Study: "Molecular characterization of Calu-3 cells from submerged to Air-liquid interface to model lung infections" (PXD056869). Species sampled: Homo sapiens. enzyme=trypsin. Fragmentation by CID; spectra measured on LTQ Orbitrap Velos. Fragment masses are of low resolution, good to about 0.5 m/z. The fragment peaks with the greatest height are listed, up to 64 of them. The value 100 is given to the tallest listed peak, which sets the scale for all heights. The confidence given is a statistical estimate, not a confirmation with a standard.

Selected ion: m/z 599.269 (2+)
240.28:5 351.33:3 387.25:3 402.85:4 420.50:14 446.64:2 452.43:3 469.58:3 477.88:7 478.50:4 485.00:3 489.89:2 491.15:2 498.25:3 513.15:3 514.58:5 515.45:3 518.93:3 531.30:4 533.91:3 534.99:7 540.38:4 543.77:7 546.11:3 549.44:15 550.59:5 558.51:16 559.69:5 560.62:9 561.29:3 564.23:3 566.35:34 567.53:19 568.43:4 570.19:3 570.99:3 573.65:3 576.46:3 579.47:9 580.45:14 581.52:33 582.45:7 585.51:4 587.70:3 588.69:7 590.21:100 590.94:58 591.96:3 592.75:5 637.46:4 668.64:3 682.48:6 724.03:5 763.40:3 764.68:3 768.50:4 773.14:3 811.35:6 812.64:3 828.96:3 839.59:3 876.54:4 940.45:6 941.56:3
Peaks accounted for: 581.52 y5, 682.48 y6 +T, 811.35 y7 +E, 940.45 y8 +E, 387.25 b3 +EKE, 876.54 b8, 240.28 b2-18, 498.25 b4-18, 590.21 parent-18^2+, 582.45 y5 isotope, 941.56 y8 isotope
Best hit: EKEETGMAM[Oxidation]R, 60%; EKEETGM[Oxidation]AMR, 35%
Organism: Homo sapiens | Measured neutral mass: 1196.523 Da